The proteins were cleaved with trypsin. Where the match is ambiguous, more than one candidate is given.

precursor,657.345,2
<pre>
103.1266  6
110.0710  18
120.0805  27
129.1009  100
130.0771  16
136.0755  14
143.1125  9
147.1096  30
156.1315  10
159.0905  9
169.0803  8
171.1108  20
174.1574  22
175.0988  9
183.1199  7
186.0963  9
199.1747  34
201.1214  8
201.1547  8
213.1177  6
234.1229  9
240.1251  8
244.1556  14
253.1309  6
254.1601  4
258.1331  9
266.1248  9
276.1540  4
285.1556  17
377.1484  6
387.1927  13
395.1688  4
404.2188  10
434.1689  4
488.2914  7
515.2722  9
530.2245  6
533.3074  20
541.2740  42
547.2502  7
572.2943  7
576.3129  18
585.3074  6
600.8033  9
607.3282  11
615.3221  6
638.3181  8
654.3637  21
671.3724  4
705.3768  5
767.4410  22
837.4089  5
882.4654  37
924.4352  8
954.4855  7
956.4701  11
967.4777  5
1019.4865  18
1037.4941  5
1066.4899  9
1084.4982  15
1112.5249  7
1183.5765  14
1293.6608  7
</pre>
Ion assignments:
276.1540 y2 +EK
404.2188 y3 +Q
541.2740 y4 +H
654.3637 y5 +I
767.4410 y6 +L
882.4654 y7 +D
515.2722 y8^2+ +F
572.2943 y9^2+ +N
600.8033 y10^2+ +G
171.1108 b2 +LG
285.1556 b3 +N
547.2502 b5 +FD
129.1009 y1-H2O
387.1927 y3-NH3
1183.5765 y10-NH3
530.2245 b5-NH3
377.1484 internal NFD
395.1688 internal HQE
434.1689 internal GNFD
110.0710 immonium H
120.0805 immonium F
Putative IDs:
  LGNFDLIHQEK (0.99)
Backbone bonds with an ion: 9 of 10
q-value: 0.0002
Order not fixed by the main ion series: E10-K11